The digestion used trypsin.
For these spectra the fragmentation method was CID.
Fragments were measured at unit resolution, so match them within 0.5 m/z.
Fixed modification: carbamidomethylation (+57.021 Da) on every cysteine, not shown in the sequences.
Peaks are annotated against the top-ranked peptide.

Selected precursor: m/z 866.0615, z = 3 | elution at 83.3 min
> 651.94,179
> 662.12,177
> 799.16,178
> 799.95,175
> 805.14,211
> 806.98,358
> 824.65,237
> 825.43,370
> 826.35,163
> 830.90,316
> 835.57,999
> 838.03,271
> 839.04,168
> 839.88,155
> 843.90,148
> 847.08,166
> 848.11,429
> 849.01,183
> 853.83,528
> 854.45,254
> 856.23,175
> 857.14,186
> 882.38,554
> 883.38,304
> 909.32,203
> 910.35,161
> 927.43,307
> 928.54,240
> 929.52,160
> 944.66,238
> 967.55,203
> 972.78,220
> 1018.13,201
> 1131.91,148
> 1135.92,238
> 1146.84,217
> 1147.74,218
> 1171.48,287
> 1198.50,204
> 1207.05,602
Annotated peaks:
m/z 825.43: y7
m/z 882.38: y8
m/z 806.98: y14 2+
m/z 835.57: y15 2+
m/z 944.66: y17 2+
m/z 1018.13: y18 2+
m/z 1147.74: y21 2+
m/z 856.23: b8
m/z 927.43: b9
m/z 1146.84: b21 2+
m/z 909.32: b9-H2O
m/z 826.35: y7 M+1
m/z 883.38: y8 M+1
Potential peptides: {"TNSDGSFFAGPLYEDIGYEVEASK": "very likely, 90%"}
Modified residues: none; Calculated mass: 2595.1653 Da; Mass error: -1.0 ppm; Share of listed intensity explained: 40%; Bond coverage: 9 of 23; Precursor neutral mass: 2595.163 Da; Order taken from the database: T1-S3, D4-S6, P11-I16, Y18-E21, A22-K24